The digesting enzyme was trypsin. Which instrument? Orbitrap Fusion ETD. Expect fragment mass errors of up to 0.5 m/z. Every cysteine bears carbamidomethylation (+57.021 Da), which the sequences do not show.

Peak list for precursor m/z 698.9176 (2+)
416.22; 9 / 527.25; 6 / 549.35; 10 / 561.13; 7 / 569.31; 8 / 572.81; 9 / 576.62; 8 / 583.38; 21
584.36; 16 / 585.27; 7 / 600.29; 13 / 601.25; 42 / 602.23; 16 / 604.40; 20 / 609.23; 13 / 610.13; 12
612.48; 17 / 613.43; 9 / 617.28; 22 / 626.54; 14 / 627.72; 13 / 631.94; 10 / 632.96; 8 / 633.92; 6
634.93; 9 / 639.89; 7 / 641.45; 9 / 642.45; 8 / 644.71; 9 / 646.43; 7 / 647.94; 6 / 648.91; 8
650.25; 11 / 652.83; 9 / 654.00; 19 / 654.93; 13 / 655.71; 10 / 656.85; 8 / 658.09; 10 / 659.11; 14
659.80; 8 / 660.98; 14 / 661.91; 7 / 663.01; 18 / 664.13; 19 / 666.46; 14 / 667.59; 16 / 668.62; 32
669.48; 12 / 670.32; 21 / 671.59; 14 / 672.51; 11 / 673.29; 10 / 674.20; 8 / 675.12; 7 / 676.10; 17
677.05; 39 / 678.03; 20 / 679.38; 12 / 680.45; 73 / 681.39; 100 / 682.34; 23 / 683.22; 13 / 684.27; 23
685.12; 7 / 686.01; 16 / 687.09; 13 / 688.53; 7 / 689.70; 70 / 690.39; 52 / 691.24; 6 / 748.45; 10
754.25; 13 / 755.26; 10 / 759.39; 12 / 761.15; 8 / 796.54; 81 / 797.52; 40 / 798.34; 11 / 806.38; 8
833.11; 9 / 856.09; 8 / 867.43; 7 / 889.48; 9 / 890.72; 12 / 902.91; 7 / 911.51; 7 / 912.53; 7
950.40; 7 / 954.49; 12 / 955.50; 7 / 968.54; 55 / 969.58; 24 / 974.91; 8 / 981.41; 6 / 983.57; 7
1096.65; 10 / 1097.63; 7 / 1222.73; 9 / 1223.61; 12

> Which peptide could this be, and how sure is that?
ATQKGDPVAILKR [99%]

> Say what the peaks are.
{"y3": 416.22, "y5-NH3 or b6-H2O": 583.38, "y5": 600.29, "b6": 601.25, "b6 isotope": 602.23, "b7-H2O": 680.45, "parent-H2O^2+": 689.70, "y7": 796.54, "y7 isotope": 797.52, "y8": 911.51, "y9": 968.54, "y9 isotope": 969.58, "b10": 981.41, "y10": 1096.65, "y10 isotope": 1097.63, "b12": 1222.73}

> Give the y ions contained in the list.
y3, y5, y7, y8, y9 and y10.

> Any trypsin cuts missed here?
Uncut after K4 and K12; total 2.

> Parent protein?
Ribosome-binding protein 1 (Rrbp1, Q99PL5), residues 891 to 903.